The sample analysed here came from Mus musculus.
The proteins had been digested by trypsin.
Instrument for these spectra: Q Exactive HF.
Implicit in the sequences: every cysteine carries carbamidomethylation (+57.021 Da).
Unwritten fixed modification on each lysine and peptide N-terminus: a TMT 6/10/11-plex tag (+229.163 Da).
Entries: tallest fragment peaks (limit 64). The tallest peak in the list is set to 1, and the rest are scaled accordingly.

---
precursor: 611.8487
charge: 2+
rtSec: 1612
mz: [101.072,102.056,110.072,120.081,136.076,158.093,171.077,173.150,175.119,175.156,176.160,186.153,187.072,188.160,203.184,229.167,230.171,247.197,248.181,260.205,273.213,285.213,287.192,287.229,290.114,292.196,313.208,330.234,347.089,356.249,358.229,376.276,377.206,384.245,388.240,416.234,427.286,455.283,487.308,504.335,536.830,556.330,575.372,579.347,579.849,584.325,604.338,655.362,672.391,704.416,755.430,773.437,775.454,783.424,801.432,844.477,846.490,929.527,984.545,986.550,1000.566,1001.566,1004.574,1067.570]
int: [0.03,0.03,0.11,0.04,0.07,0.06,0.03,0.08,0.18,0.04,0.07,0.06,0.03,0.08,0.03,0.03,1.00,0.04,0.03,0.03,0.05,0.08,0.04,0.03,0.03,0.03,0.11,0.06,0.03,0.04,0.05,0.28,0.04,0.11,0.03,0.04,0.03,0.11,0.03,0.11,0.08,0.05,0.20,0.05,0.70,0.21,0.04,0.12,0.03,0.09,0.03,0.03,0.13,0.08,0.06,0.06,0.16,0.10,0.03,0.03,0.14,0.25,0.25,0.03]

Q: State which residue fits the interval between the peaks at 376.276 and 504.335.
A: Gap of 128.059 observed, consistent with residue mass 128.059 for glutamine (Q).

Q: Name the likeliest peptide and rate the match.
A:
1) M[Oxidation]AAEAQK, 0.99

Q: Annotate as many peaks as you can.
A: {"376.276": "y(1)", "504.335": "y(2)", "575.372": "y(3)", "704.416": "y(4)", "775.454": "y(5)", "846.490": "y(6)", "377.206": "b(1)", "487.308": "y(2)-17", "384.245": "b(2)-64", "455.283": "b(3)-64", "584.325": "b(4)-64", "655.362": "b(5)-64", "783.424": "b(6)-64", "579.849": "prec-64^2+", "101.072": "Q immonium", "102.056": "E immonium", "230.171": "intact tag"}

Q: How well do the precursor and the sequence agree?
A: Taking 611.8469 as the calculated m/z, the error equals +2.9 ppm.

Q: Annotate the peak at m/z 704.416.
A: m/z 704.416 represents y(4), namely the last 4 residues (EAQK), charge 1+.

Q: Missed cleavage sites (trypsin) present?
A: Missed sites: 0.